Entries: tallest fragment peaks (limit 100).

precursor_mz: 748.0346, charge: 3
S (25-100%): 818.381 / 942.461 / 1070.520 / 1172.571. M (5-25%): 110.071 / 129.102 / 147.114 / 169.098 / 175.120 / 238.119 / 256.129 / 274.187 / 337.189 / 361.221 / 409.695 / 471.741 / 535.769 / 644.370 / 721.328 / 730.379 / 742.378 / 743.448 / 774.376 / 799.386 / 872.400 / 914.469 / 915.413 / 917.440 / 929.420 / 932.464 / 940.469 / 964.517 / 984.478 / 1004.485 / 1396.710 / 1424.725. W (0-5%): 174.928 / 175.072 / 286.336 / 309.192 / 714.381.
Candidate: DSTTVRNPAQPASVPGGMDVSR
How sure: strong, 90%
Elemental formula: C91H152N30O34S
Calculated mass: 2241.0808 Da
Bond coverage: 9 of 21
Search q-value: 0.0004
Order not fixed by the main ion series: D1-N7, P8-A9, P11-A12, G16-D19, V20-S21
What each peak is: y_1 (175.120) | y_3 (361.221) | y_7 (721.328) | y_8 (818.381) | y_8(2+) (409.695) | y_9 (917.440) | y_10 (1004.485) | y_12 (1172.571) | b_7 (774.376) | b_9 (942.461) | b_9(2+) (471.741) | b_10 (1070.520) | b_10(2+) (535.769) | b_14 (1424.725) | a_2 (175.072) | a_9 (914.469) | a_14 (1396.710) | int(PA) (169.098) | int(PAS-H2O) (238.119) | int(PAS) (256.129)

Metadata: The study covers Homo sapiens and Mus musculus. Proteins were proteolysed with trypsin. Fragmentation technique: HCD.